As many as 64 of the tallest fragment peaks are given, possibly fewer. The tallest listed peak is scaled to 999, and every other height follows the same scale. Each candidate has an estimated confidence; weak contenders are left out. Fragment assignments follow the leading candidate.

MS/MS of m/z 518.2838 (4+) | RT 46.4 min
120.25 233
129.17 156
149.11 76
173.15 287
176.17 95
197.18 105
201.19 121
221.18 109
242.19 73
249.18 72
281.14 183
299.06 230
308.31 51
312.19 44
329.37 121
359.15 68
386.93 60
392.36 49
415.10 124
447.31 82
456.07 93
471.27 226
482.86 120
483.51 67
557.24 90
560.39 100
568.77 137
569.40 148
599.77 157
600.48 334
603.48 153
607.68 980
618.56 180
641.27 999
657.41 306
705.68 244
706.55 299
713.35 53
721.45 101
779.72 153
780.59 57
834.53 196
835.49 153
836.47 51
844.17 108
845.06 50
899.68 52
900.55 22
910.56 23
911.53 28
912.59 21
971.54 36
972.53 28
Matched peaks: 447.31 -> y(4); 560.39 -> y(5); 657.41 -> y(6); 329.37 -> y(6)++; 607.68 -> y(10)++; 471.27 -> y(12)+++; 779.72 -> y(13)++; 844.17 -> y(14)++; 120.25 -> imm(F)
Peptide candidates:
1. AAIQEFPVDKWKPITGNR (prob. 0.99)
PTMs: none
Chemical formula: C95H148N26O26
Precursor error: +0.1 ppm
Matched intensity: 28%
Bonds covered: 7 of 17
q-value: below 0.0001
From protein: Protein Shroom4 (Shroom4, Q1W617)
Protein positions: 953-970
Precursor neutral mass: 2069.106 Da

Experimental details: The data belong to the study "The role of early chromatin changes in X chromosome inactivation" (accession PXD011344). The sample was taken from Mus musculus. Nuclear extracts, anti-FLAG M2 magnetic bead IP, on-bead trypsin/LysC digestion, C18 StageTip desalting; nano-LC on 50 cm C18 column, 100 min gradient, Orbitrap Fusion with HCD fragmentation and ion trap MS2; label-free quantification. Conditions of this sample: strain: TX1072 female embryonic stem cell line or derived clone; material: embryonic stem cell nuclear extract; extract: anti-FLAG immunoprecipitation, on-bead digest. The protease here was trypsin. Acquisition: HCD on Orbitrap Fusion. MS2 resolution: low (0.5 m/z tolerance).